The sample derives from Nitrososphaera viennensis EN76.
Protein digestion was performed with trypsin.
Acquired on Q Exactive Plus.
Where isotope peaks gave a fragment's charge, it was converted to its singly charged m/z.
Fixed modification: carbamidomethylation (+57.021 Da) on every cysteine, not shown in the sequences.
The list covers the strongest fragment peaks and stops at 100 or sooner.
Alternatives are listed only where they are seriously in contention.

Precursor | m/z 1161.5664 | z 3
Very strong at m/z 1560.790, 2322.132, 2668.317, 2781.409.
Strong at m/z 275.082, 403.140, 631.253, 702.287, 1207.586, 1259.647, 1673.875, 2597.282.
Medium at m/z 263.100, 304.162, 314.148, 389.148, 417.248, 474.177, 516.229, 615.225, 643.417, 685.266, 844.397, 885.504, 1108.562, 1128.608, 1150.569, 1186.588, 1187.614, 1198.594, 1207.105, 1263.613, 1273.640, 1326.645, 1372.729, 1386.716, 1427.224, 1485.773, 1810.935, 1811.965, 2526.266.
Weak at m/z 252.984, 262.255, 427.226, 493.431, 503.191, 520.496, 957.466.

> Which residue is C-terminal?
R = arginine.

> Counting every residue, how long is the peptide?
31 amino acid residues.

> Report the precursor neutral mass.
It comes to 3481.677 Da, via (m/z − 1.00728) × 3.

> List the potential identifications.
DICNQALAALNSGNTEHLGMLMNENQLLLER (almost certain)

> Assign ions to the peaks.
2668.317 (y(24)); 1560.790 (y(13)); 2781.409 (y(25)); 2597.282 (y(23)); 702.287 (b(6)); 1259.647 (y(10)); 1673.875 (y(14)); 631.253 (b(5)); 275.082 (CN internal); 403.140 (CNQ internal); 685.266 (b(6)-NH3); 474.177 (CNQA internal); 389.148 (b(3)); 1810.935 (y(15)); 1263.613 (y(22) 2+); 1372.729 (y(11)); 1128.608 (y(9)); 2526.266 (y(22)); 417.248 (y(3)); 304.162 (y(2)); 643.417 (y(5)); 314.148 (NQA internal); 1207.105 (y(21) 2+); 1198.594 (y(21)-NH3 2+); 1485.773 (y(12)-H2O); 885.504 (y(7)); 503.191 (b(4))

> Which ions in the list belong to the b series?
b3, b4, b5 and b6.

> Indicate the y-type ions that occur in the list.
y2, y3, y5, y7, y9, y10, y11, y13, y14, y15, y21, y22, y23, y24 and y25.

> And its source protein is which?
Mevalonate kinase (mvk, A0A060HIS7), residues 230 to 260.

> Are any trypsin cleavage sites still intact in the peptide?
Count: 0.